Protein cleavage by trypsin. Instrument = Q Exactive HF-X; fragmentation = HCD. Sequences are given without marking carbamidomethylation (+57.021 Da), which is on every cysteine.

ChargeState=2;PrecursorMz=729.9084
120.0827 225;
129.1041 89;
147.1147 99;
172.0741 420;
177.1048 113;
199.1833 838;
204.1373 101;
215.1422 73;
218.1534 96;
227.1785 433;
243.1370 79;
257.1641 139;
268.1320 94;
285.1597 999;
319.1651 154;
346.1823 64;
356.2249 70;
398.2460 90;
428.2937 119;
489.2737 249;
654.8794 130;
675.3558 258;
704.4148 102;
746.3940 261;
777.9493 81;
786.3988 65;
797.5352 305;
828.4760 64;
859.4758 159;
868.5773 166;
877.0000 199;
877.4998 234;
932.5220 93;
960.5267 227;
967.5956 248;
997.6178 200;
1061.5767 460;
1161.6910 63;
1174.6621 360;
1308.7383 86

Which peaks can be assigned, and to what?
129.10 -> y1-H2O, 147.11 -> y1, 172.07 -> b2, 199.18 -> internal-LL-CO, 204.14 -> y2, 215.14 -> internal-LT, 227.18 -> internal-LL, 257.16 -> a3, 268.13 -> b3-NH3, 285.16 -> b3, 319.17 -> y3, 398.25 -> b4, 489.27 -> y5, 675.36 -> y6, 746.39 -> y7, 859.48 -> y8, 960.53 -> y9, 1061.58 -> y10, 1174.66 -> y11

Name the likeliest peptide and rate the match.
NGLLTTLAWGIDGK
Estimated probability: 0.90

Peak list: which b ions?
b2, b3 and b4.

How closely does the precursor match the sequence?
The mass error is +9.9 ppm, as the calculated m/z is 729.9012.

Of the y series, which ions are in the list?
y1, y2, y3, y5, y6, y7, y8, y9, y10 and y11.

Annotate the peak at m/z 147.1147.
m/z 147.1147, ion y1, the last residue (K), charge 1+.